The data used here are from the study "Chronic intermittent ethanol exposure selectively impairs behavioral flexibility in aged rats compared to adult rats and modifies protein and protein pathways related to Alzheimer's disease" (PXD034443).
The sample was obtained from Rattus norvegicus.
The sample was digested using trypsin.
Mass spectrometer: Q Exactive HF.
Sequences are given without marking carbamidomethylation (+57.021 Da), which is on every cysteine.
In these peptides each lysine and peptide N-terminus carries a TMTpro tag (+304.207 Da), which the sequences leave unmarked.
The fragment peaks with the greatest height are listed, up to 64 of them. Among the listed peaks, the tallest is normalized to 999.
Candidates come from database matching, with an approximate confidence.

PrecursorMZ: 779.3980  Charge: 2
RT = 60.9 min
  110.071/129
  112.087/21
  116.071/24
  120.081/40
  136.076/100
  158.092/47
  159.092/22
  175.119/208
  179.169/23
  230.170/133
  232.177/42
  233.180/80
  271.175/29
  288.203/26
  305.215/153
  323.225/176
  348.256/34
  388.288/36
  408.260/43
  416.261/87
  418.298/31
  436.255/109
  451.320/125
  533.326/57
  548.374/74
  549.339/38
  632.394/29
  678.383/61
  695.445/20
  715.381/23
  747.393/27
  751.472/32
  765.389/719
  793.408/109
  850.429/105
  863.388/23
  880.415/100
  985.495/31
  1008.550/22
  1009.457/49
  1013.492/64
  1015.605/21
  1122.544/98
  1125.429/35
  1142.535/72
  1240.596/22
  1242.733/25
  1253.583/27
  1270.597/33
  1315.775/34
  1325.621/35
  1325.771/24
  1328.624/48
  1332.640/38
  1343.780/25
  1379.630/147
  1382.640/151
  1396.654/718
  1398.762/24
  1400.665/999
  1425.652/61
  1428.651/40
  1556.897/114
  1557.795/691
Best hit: MLEDGYEQLR
Match confidence: 99%
Modifications: only the fixed ones
Elemental formula: C61[13C]7H109N15[15N]2O22S
Monoisotopic mass: 1556.7829 Da
Precursor error: -1.0 ppm
Explained intensity: 44%
Bond coverage: 9 of 9
Neutral mass: 1556.781 Da
Order not fixed by the main ion series: none
Peak annotations:
  110.071/129 "unassigned"
  112.087/21 "imm. R-NH3"
  116.071/24 "unassigned"
  120.081/40 "unassigned"
  136.076/100 "imm. Y"
  158.092/47 "y1-NH3"
  159.092/22 "unassigned"
  175.119/208 "y1"
  179.169/23 "unassigned"
  230.170/133 "unassigned"
  232.177/42 "unassigned"
  233.180/80 "unassigned"
  271.175/29 "y2-NH3"
  288.203/26 "y2"
  305.215/153 "intact tag"
  323.225/176 "unassigned"
  348.256/34 "unassigned"
  388.288/36 "unassigned"
  408.260/43 "a1"
  416.261/87 "y3"
  418.298/31 "unassigned"
  436.255/109 "b1"
  451.320/125 "unassigned"
  533.326/57 "unassigned"
  548.374/74 "unassigned"
  549.339/38 "b2"
  632.394/29 "unassigned"
  678.383/61 "b3"
  695.445/20 "unassigned"
  715.381/23 "unassigned"
  747.393/27 "unassigned"
  751.472/32 "unassigned"
  765.389/719 "y6"
  793.408/109 "b4"
  850.429/105 "b5"
  863.388/23 "y7-NH3"
  880.415/100 "y7"
  985.495/31 "a6"
  1008.550/22 "unassigned"
  1009.457/49 "y8"
  1013.492/64 "b6"
  1015.605/21 "unassigned"
  1122.544/98 "y9"
  1125.429/35 "unassigned"
  1142.535/72 "b7"
  1240.596/22 "unassigned"
  1242.733/25 "unassigned"
  1253.583/27 "unassigned"
  1270.597/33 "b8"
  1315.775/34 "unassigned"
  1325.621/35 "unassigned"
  1325.771/24 "unassigned"
  1328.624/48 "unassigned"
  1332.640/38 "unassigned"
  1343.780/25 "unassigned"
  1379.630/147 "unassigned"
  1382.640/151 "unassigned"
  1396.654/718 "unassigned"
  1398.762/24 "unassigned"
  1400.665/999 "unassigned"
  1425.652/61 "unassigned"
  1428.651/40 "unassigned"
  1556.897/114 "unassigned"
  1557.795/691 "parent"